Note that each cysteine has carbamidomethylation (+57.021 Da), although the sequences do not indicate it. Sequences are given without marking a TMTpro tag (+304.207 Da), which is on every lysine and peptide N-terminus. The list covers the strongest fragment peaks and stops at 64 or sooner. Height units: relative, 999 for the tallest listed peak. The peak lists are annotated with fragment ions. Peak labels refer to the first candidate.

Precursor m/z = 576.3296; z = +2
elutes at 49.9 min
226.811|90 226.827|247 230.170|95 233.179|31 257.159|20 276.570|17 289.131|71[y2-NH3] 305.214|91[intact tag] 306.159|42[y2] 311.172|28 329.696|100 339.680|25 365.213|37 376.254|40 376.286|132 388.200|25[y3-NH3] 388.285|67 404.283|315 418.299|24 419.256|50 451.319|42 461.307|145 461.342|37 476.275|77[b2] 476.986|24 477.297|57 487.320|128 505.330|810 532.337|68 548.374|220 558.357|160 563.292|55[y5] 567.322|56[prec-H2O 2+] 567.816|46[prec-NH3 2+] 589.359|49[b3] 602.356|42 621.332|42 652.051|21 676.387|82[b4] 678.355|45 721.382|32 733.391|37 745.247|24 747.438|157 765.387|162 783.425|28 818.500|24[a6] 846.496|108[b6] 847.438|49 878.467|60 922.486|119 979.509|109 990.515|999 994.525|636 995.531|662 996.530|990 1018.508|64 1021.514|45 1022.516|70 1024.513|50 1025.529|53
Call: GNISAVMR
Probability: 0.75
Lower-ranked matches: NMAGSLVR (confidence 0.05)
More than one peptide fits the precursor and some of the fragments.
Measured neutral mass: 1150.645 Da

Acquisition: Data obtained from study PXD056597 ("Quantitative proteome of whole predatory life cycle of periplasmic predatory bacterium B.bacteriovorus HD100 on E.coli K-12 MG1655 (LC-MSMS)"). Source organism: Bdellovibrio bacteriovorus HD100. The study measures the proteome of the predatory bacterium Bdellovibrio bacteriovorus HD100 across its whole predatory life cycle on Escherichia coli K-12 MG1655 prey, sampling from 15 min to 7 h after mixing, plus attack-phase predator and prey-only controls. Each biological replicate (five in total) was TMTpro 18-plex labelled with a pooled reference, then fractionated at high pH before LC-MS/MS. Sample details: strain: HD100 and K-12 MG1655; material: cell pellet; genotype: wild type; medium: Ca/HEPES buffer. Protein digestion was performed with trypsin. The mass spectrometer used for acquisition was Orbitrap Fusion Lumos.